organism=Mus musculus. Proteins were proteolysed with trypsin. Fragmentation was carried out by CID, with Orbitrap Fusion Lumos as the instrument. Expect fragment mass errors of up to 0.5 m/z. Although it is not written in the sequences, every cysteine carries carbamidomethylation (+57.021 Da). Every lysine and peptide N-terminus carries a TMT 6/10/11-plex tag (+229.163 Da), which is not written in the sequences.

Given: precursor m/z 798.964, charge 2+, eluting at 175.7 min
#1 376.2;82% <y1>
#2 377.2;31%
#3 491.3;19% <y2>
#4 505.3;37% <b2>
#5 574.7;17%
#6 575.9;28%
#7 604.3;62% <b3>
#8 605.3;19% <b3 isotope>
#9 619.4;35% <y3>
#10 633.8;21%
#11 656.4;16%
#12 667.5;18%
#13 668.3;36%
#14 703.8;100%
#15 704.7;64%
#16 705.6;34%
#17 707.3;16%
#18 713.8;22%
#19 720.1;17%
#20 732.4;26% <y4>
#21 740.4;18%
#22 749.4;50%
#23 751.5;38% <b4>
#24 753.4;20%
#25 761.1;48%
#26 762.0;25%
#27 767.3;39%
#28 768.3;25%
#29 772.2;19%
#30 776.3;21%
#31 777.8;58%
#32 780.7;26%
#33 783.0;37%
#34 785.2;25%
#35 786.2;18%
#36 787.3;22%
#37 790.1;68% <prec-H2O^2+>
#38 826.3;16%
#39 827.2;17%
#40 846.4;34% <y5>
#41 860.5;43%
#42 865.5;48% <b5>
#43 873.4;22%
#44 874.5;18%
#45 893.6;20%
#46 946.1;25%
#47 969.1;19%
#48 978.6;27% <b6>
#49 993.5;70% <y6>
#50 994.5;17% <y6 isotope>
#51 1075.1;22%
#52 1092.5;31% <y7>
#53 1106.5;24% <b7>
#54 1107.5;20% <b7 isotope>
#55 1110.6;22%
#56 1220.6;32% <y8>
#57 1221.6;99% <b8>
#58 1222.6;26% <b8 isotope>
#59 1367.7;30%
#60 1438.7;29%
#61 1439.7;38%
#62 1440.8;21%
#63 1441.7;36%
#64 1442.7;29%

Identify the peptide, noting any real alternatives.
FQVFNIQDK
Probability correct: 0.99